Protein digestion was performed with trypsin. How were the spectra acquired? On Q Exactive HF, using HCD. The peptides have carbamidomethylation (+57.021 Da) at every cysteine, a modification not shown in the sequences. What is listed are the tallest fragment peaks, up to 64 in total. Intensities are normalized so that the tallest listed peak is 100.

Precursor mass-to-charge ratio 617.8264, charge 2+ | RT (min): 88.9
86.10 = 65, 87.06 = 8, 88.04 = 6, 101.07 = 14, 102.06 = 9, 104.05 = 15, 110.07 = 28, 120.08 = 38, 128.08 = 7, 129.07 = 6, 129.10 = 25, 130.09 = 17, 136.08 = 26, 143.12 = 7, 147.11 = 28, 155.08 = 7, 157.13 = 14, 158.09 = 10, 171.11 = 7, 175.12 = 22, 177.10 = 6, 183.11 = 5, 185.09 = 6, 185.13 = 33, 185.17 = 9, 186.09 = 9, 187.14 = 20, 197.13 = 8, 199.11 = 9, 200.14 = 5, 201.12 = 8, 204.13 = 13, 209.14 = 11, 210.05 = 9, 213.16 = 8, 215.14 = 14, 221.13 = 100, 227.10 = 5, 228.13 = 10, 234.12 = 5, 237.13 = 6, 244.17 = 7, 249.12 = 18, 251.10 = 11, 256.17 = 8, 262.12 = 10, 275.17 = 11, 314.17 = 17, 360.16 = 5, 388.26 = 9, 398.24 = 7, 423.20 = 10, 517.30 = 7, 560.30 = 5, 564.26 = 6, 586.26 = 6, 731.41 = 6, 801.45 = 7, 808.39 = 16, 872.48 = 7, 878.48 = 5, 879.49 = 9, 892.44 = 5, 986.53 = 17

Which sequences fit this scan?
TFNAGNLELAGK
P(correct): 0.99

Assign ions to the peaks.
86.10 -> imm(L/I), 87.06 -> imm(N), 102.06 -> imm(E), 120.08 -> imm(F), 129.10 -> y1-H2O, 130.09 -> y1-NH3, 147.11 -> y1, 204.13 -> y2, 221.13 -> a2, 249.12 -> b2, 275.17 -> y3, 314.17 -> int. ELA, 388.26 -> y4, 517.30 -> y5, 801.45 -> y8, 872.48 -> y9, 986.53 -> y10

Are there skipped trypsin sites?
Missed cleavages: none.

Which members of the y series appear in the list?
y1, y2, y3, y4, y5, y8, y9 and y10.

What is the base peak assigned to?
That peak, m/z 221.13, is a2: the first 2 residues (TF), charge 1+, minus CO.

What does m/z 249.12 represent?
The signal at m/z 249.12 corresponds to b2, namely the first 2 residues (TF), charge 1+.